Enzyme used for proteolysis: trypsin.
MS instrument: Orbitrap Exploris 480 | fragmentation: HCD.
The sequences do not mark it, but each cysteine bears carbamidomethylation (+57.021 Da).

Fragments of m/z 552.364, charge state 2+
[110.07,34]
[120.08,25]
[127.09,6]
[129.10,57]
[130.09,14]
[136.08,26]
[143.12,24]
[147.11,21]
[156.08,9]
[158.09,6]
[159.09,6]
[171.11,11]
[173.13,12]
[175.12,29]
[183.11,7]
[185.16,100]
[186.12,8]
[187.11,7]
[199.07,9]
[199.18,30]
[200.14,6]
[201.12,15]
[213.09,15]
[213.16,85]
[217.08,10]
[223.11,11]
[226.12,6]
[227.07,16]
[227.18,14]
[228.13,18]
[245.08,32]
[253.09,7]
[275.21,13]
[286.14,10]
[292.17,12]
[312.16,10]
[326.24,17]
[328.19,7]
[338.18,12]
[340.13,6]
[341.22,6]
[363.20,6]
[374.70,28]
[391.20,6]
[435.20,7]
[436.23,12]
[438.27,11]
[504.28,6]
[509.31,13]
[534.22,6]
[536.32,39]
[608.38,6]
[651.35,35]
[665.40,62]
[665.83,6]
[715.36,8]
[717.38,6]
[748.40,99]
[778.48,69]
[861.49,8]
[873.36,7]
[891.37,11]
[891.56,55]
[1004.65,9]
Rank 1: VLILGVAYKK (prob. 0.99)
Formula: C54H94N12O12
Monoisotopic mass: 1102.7114 Da
Intensity explained: 46%
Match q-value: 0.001
Precursor neutral mass: 1102.713 Da
Residues whose order the peaks leave open: none
Fragment ions: 147.11 (y1), 275.21 (y2), 438.27 (y3), 509.31 (y4), 608.38 (y5), 665.40 (y6), 778.48 (y7), 891.56 (y8), 1004.65 (y9), 213.16 (b2), 326.24 (b3), 129.10 (y1-H2O), 130.09 (y1-NH3), 185.16 (a2), 228.13 (int GVA), 341.22 (int LGVA), 363.20 (int AYK), 391.20 (int GVAY), 136.08 (imm Y)